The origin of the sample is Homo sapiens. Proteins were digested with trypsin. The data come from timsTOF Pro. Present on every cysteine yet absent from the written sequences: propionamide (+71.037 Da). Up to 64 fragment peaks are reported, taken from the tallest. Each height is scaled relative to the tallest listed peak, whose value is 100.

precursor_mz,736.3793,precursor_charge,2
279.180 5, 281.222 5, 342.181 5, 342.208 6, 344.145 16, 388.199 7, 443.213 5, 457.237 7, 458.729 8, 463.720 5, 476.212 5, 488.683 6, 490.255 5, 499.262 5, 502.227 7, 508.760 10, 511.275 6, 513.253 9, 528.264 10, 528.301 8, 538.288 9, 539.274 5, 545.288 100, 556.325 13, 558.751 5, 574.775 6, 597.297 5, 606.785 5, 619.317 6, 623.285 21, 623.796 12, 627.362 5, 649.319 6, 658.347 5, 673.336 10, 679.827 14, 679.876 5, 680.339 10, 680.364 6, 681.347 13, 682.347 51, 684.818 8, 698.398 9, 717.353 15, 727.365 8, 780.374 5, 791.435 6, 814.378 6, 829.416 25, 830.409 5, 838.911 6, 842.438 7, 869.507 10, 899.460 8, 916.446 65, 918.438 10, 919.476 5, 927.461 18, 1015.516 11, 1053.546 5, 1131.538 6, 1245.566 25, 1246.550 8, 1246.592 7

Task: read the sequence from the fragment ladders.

The precursor m/z of 736.3793 at charge 2+ translates to a neutral mass of 1470.744 Da.

Series: y; read from: C-terminus; start: water plus a proton (19.018):
y 545.288: +526.270 = an open gap
y 682.347: +137.059 = H
y 829.416: +147.069 = F
y 916.446: +87.030 = S
y 1015.516: +99.070 = V
y 1245.566: +230.050 = a mass that would fit D + D
From the last y ion up to MH+: 226.19 = a mass that would fit L/I + L/I

b series, N-terminal end first, starting from the mass of a proton (1.007):
b 342.208: +341.201 = an open gap
b 457.237: +115.029 = D
b 927.461: +470.224 = an open gap
Last b -> MH+ - H2O (whole peptide): 526.28 = an open gap

Joining the ladders at b 342.208 and y 1245.566: 115.02 = D

From these steps alone: <226.19>DDVSFH<526.270>.

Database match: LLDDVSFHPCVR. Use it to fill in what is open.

The gap of 226.19 is LL, calculated 226.168.
The gap of 526.270 is PC[+71.0371]VR, calculated 526.269.
Whole peptide: calculated 1470.729 Da, measured 1470.744.

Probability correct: 99%
Assignments:
342.208	b3
344.145	int(LDD)
443.213	int(LDDV)
457.237	b4
458.729	y7(2+)
499.262	y8-18(2+)
528.264	y4-17
538.288	b5-18
545.288	y4
623.285	y10(2+)
649.319	b11(2+)
679.827	y11(2+)
682.347	y5
727.365	precursor-18(2+)
829.416	y6
899.460	a8
916.446	y7
927.461	b8
1015.516	y8
1245.566	y10